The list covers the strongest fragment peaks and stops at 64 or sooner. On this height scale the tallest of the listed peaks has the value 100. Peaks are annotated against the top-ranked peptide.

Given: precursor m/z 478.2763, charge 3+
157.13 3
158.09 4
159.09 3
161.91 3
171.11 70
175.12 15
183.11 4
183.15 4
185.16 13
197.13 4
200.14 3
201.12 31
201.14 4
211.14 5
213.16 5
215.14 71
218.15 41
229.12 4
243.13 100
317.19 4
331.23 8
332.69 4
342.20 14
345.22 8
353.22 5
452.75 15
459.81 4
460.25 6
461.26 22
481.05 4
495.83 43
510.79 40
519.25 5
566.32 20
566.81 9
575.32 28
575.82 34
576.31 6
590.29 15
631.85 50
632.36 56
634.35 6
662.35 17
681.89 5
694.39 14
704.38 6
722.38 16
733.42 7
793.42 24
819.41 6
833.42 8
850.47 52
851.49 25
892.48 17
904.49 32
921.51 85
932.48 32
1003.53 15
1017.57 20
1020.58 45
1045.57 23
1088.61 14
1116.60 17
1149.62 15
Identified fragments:
  218.15 y2 +AK
  183.11 y3^2 +F
  793.42 y7
  892.48 y8 +V
  1149.62 y11 +GSL
  575.32 y11^2
  631.85 y12^2 +L
  171.11 b2 +LG
  200.14 y2-H2O
  201.12 y2-NH3
  566.32 y11-H2O^2
  566.81 y11-NH3^2
  632.36 y12^2 13C
Putative IDs:
1. LGLGSLVDLAEFAK 70%
Measured neutral mass: 1431.807 Da

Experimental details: Species sampled: Pseudomonas aeruginosa PAO1. Recorded for this sample: material: cells; medium: M9 minimal medium; time: 16 h (mid-log phase). Proteolytic enzyme: trypsin. The mass spectrometer used for acquisition was Q Exactive.